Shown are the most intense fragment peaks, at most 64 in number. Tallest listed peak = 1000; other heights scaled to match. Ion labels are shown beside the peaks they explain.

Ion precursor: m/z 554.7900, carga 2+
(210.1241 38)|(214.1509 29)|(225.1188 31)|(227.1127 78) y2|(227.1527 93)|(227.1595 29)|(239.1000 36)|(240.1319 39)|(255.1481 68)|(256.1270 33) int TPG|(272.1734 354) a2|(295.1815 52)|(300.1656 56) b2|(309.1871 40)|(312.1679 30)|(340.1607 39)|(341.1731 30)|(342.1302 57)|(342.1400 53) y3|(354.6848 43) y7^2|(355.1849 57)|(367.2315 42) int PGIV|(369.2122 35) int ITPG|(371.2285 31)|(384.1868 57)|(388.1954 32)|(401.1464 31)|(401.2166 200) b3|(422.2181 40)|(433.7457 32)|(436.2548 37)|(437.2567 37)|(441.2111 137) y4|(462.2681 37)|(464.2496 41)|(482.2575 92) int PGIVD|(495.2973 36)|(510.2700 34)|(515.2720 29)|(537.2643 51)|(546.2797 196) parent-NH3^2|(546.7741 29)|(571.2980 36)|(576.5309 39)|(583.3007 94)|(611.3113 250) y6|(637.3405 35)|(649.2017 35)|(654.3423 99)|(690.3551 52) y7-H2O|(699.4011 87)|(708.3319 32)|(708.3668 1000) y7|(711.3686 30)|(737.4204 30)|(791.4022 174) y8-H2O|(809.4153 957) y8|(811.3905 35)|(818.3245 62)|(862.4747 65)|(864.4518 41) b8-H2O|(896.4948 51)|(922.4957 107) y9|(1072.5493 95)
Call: WITPGIVDAH
Certainty: 99%
Mods: none
Calculated monoisotopic mass: 1107.5713 Da
Precursor error: -5.3 ppm
Share of listed intensity explained: 66%
Backbone bonds with an ion: 7 of 9
Taxon: Caulobacter vibrioides
Peptide ends: one end was not made by the enzyme

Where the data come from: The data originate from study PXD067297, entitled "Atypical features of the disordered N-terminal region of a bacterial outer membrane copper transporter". Sampled organism(s): Caulobacter vibrioides NA1000. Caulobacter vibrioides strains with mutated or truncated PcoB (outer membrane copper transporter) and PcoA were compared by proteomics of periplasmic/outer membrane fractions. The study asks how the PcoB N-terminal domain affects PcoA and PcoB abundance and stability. Sample conditions: strain: NA1000; medium: PYE. Proteins were digested with trypsin. Data were collected on timsTOF Pro.